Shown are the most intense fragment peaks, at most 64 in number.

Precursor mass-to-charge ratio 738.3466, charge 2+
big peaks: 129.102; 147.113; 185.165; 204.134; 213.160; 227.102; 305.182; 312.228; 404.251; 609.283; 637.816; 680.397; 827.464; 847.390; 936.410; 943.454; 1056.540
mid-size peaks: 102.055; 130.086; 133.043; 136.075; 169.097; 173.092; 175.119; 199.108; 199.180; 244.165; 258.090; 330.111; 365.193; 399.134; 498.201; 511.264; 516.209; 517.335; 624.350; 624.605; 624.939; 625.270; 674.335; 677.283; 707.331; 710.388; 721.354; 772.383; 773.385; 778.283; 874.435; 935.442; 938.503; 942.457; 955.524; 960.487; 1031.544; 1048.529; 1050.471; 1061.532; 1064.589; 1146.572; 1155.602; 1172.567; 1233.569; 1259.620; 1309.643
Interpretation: ESSGC[Carbamidomethyl]QFYIVTGK [firm]
Mods: carbamidomethylation on C5
Molecular formula: C64H98N16O22S
Calculated monoisotopic mass: 1474.6762 Da
Mass error: +1.6 ppm
Intensity explained: 27%
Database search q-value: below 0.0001
Residues the ladder does not order: E1-S3, G4-C5
Fragment matches: 305.18 y3, 404.25 y4, 129.10 y1-H2O, 204.13 y2, 827.46 y7, 147.11 y1, 680.40 y6, 955.52 y8, 136.08 immonium Y, 133.04 immonium C(cam), 517.34 y5, 778.28 b7-H2O, 102.06 a1, 130.09 y1-NH3, 1172.57 y10, 938.50 y8-NH3

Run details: Digested with trypsin. MS instrument: Orbitrap Exploris 480 | fragmentation: HCD.